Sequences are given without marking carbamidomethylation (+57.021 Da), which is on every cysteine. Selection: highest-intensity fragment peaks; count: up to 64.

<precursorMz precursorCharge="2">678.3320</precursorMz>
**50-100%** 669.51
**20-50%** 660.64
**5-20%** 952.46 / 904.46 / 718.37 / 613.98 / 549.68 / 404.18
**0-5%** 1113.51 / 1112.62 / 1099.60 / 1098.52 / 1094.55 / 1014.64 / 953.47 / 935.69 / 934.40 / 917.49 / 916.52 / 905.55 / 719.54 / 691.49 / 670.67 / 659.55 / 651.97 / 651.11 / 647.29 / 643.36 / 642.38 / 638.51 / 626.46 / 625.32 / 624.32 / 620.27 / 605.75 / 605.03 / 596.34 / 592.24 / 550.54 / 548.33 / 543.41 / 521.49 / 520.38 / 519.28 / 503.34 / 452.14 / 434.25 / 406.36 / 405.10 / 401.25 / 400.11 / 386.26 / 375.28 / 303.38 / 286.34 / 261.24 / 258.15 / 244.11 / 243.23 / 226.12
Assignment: no confident match
Observed mass: 1354.649 Da

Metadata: The material is from Mus musculus. The experiment used LTQ Orbitrap Elite as its mass spectrometer. Expect fragment mass errors of up to 0.5 m/z.